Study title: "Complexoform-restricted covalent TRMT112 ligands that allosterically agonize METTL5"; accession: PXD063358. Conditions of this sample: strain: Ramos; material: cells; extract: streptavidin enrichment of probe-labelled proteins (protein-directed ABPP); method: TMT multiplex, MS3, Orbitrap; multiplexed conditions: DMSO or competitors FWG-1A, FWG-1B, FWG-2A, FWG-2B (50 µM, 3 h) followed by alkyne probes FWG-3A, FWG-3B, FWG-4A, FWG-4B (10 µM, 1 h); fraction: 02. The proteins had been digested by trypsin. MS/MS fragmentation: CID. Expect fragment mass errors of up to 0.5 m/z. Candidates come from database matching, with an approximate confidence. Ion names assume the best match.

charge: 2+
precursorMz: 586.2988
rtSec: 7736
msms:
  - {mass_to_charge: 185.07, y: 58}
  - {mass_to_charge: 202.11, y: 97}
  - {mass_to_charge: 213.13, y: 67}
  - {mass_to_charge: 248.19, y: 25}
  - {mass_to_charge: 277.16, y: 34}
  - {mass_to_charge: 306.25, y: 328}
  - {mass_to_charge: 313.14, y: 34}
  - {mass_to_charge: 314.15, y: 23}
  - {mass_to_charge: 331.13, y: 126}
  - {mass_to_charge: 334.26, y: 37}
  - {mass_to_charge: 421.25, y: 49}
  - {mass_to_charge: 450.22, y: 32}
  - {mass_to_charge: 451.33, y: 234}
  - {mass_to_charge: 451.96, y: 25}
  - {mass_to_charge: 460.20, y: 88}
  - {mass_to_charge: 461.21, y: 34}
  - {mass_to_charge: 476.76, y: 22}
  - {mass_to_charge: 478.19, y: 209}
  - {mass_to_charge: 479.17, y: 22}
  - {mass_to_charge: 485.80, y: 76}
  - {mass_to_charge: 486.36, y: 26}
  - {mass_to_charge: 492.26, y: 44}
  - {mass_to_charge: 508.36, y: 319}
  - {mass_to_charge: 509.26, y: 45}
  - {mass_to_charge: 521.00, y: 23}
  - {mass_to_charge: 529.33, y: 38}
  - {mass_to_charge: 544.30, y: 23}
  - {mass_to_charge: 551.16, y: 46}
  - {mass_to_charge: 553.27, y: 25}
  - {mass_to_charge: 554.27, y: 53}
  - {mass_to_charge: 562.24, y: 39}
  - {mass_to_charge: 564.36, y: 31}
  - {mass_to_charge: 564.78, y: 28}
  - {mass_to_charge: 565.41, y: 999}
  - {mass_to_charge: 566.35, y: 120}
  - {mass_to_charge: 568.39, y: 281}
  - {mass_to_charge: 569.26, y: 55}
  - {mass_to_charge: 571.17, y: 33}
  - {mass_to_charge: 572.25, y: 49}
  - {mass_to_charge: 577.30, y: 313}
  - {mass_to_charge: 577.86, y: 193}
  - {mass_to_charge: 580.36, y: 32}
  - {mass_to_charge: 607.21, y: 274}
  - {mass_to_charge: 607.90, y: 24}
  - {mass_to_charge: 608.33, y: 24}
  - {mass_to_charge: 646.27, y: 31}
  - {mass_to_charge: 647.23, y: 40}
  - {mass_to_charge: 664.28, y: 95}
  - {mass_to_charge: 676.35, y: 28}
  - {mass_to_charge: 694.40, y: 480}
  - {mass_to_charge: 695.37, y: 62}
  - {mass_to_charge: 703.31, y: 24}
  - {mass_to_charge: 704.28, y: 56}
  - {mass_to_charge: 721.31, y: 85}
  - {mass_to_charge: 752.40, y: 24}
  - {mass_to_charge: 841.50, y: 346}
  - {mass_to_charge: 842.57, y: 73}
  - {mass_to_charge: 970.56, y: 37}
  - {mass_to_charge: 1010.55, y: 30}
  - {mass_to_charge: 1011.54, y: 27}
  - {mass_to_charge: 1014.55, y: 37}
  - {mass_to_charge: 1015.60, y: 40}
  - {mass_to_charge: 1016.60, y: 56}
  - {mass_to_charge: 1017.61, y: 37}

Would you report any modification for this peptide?
Yes, modified as follows: a TMTpro tag on K8.

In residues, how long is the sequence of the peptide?
It has 8 residues.

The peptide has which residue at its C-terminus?
Residue: lysine (K).

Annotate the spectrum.
  185.07 b2-NH3
  202.11 b2
  313.14 b3-H2O
  331.13 b3
  421.25 y5++
  450.22 a4
  451.33 y1
  460.20 b4-H2O
  478.19 b4
  479.17 b4 iso1
  485.80 y6++
  508.36 y2
  509.26 y2 iso1
  529.33 y7++
  565.41 y3
  566.35 y3 iso1
  577.30 prec-H2O++
  607.21 b5
  646.27 b6-H2O
  647.23 b6-NH3
  664.28 b6
  676.35 y4-H2O
  694.40 y4
  695.37 y4 iso1
  703.31 b7-H2O
  704.28 b7-NH3
  721.31 b7
  841.50 y5
  842.57 y5 iso1
  970.56 y6

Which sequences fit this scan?
NSEFEGGK(tmtpro)
Match confidence: high

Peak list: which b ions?
b2, b3, b4, b5, b6 and b7.